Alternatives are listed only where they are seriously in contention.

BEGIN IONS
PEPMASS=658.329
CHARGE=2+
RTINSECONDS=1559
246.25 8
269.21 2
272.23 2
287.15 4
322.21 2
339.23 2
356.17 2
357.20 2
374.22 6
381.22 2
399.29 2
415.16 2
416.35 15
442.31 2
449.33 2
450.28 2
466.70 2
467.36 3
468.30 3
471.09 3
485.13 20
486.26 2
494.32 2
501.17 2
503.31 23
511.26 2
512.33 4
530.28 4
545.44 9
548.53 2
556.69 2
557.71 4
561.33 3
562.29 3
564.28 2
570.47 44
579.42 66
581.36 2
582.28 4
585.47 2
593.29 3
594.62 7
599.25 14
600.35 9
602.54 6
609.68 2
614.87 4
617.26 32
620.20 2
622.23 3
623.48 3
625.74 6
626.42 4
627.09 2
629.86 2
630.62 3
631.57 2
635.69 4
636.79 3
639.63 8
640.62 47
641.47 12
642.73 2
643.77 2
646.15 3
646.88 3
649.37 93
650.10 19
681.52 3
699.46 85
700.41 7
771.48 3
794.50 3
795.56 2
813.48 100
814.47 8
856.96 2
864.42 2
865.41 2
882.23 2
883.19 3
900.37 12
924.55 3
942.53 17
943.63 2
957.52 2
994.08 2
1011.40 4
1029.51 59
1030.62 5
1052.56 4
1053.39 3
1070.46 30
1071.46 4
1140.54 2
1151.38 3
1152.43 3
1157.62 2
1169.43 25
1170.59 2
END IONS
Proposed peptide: SAQSENPGEGIVK - 0.99
Theoretical neutral mass: 1314.6416 Da
Share of listed intensity explained: 73%
Cleavages seen: 10 of 12
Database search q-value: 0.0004
Order not shown by the fragments: P7-G8, G10-I11
Fragment annotation:
- 246.25: y2
- 416.35: y4
- 545.44: y5
- 699.46: y7
- 813.48: y8
- 942.53: y9
- 1029.51: y10
- 579.42: y11++
- 614.87: y12++
- 287.15: b3
- 374.22: b4
- 503.31: b5
- 617.26: b6
- 771.48: b8
- 900.37: b9
- 1070.46: b11
- 1169.43: b12
- 681.52: y7-H2O
- 924.55: y9-H2O
- 1140.54: y11-NH3
- 570.47: y11-H2O++
- 357.20: b4-NH3
- 485.13: b5-H2O
- 599.25: b6-H2O
- 1052.56: b11-H2O
- 649.37: precursor-H2O++
- 700.41: y7 13C
- 814.47: y8 13C
- 943.63: y9 13C
- 1030.62: y10 13C
- 1071.46: b11 13C
- 1170.59: b12 13C

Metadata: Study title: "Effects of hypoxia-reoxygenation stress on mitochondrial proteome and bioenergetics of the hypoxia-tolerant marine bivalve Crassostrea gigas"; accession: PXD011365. Taxon: Magallana gigas. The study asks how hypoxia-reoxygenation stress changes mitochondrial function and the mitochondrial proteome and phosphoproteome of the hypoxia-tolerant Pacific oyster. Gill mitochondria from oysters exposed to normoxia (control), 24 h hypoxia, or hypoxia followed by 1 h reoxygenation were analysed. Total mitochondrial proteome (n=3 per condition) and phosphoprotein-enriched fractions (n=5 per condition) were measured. Recorded for this sample: material: gill mitochondria. Digest: trypsin. Precursors were fragmented using CID. Fragment m/z values are accurate only to about 0.5.